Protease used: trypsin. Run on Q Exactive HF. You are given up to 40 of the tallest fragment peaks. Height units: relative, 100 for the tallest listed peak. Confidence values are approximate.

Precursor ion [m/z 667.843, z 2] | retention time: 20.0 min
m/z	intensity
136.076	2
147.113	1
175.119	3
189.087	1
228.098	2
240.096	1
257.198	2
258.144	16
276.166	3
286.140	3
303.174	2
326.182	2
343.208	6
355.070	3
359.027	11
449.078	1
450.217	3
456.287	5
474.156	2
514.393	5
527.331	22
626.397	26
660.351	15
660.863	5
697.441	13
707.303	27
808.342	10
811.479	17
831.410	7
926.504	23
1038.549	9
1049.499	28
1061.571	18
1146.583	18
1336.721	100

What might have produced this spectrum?
STGYDNAVALPAR
Conf.: 0.90

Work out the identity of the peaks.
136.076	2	immonium Y
147.113	1	?
175.119	3	y1
189.087	1	b2
228.098	2	b3-18
240.096	1	?
257.198	2	?
258.144	16	?
276.166	3	?
286.140	3	?
303.174	2	?
326.182	2	y3-17
343.208	6	y3
355.070	3	?
359.027	11	?
449.078	1	?
450.217	3	?
456.287	5	y4
474.156	2	?
514.393	5	?
527.331	22	y5
626.397	26	y6
660.351	15	?
660.863	5	?
697.441	13	y7
707.303	27	?
808.342	10	b8
811.479	17	y8
831.410	7	?
926.504	23	y9
1038.549	9	?
1049.499	28	?
1061.571	18	?
1146.583	18	y11
1336.721	100	?